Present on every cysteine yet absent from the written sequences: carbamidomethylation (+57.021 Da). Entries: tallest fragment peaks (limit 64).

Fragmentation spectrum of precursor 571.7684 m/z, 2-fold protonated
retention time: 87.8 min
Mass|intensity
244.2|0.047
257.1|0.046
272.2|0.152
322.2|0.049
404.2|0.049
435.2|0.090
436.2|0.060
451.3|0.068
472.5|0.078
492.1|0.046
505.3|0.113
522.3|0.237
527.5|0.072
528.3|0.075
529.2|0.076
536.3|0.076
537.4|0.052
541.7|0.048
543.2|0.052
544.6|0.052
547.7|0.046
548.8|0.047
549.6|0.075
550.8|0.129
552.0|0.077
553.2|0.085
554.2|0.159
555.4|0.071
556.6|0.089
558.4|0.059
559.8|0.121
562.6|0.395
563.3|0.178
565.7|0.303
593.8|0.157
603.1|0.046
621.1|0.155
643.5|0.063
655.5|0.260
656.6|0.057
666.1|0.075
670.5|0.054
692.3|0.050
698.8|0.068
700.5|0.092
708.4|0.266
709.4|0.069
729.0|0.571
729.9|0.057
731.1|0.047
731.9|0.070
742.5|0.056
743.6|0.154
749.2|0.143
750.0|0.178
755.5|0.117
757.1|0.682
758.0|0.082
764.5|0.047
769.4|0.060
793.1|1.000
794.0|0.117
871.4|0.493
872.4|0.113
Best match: DGVYWAEFR (prob. 99%)
Modified residues: none; Calculated mass: 1141.5193 Da; Precursor error: +2.6 ppm; Bonds covered: 5 of 8; Precursor neutral mass: 1141.522 Da; Cleavage: one end was not made by the enzyme; Order not shown by the fragments: D1-V3, F8-R9
Fragment matches:
a3: 244.2
b3: 272.2
y2: 322.2
b4: 435.2
y3: 451.3
y4-17 or y8-18^2+: 505.3
y4: 522.3
precursor-18^2+: 562.6
b5: 621.1
b6: 692.3
y5: 708.4
y5 isotope: 709.4
y6: 871.4
y6 isotope: 872.4

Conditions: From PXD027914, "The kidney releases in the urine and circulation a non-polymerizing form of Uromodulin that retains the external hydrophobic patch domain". Source organism: Homo sapiens. Experimental condition: method: Orbitrap Fusion Lumos, trypsin digest, CID. For digestion, trypsin was used. Tandem mass spectra were obtained by CID. Fragment masses are of low resolution, good to about 0.5 m/z.